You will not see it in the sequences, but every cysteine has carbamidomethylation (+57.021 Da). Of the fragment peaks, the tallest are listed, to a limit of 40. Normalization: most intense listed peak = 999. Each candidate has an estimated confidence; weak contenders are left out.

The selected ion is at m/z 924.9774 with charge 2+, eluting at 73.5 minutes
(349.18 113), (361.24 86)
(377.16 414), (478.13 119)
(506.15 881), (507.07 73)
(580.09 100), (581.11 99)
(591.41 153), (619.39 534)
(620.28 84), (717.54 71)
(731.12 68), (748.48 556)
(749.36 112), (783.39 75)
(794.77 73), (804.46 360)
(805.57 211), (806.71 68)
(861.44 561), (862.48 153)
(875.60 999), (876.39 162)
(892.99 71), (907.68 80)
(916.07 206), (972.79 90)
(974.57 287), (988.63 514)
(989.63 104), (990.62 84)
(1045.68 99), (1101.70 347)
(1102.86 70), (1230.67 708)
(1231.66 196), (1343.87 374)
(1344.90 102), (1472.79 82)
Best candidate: [Gln->pyro-Glu]-QQHEIELIASENIVSR 99%
Mods: cyclisation to pyroglutamate on the N-terminus; Formula: C79H129N23O28; Calculated monoisotopic mass: 1847.9377 Da; Precursor mass error: +1.4 ppm; Intensity explained: 89%; Bond coverage: 10 of 15; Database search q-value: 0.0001; Protein match: Serine hydroxymethyltransferase (glyA, A9VYW6); Taxon: Methylorubrum extorquens
Matched peaks: a3 (349.18) | y3 (361.24) | b3 (377.16) | b4 (506.15) | b4 13C (507.07) | a5 (591.41) | b5 (619.39) | b5 13C (620.28) | y6 (717.54) | b6 (748.48) | b6 13C (749.36) | b14++ (794.77) | y7 (804.46) | y7 13C (805.57) | b7 (861.44) | b7 13C (862.48) | y8 (875.60) | precursor-H2O++ (916.07) | b8 (974.57) | y9 (988.63) | y9 13C (989.63) | b9 (1045.68) | y10 (1101.70) | y10 13C (1102.86) | y11 (1230.67) | y11 13C (1231.66) | y12 (1343.87) | y12 13C (1344.90) | y13 (1472.79)

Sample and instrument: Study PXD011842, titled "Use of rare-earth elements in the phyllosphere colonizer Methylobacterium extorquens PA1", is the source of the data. Sample species: Methylorubrum extorquens PA1. Sample conditions: strain: PA1; material: bacterial cells; setting: in planta (Arabidopsis thaliana phyllosphere). Peptides were generated by digestion with trypsin. MS/MS on Orbitrap Fusion, fragmentation by HCD. Fragment tolerance: 0.5 m/z.